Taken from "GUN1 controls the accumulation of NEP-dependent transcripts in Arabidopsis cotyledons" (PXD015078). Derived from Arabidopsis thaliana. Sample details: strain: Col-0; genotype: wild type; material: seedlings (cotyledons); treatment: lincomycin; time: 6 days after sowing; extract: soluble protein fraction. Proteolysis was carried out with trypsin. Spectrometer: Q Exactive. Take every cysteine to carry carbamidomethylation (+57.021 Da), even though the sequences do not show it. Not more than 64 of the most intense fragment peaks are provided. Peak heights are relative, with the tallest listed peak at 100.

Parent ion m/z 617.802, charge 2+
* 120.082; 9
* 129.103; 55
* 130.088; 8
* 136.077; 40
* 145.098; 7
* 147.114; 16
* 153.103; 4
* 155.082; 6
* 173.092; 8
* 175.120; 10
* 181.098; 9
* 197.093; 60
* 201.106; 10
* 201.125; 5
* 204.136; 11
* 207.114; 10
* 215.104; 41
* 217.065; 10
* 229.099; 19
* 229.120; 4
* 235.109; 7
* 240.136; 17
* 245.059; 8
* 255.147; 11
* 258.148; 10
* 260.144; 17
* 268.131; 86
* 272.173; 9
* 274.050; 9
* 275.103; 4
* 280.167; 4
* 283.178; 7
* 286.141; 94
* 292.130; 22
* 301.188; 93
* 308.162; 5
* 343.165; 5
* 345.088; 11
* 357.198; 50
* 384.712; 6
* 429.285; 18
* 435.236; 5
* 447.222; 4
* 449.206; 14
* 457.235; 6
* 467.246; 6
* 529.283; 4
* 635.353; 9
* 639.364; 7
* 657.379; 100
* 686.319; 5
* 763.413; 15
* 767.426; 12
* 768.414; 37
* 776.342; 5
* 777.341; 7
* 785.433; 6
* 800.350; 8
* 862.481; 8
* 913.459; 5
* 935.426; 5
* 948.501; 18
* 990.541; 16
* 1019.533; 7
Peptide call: M[Oxidation]D[Dehydrated]GAVQTVYPR - toss-up
Measured neutral mass: 1233.589 Da
Annotation: 136.077 = immonium Y, 175.120 = y1, 217.065 = a2, 245.059 = b2, 255.147 = y2-17, 272.173 = y2, 435.236 = y3, 635.353 = y5, 763.413 = y6, 862.481 = y7, 990.541 = y9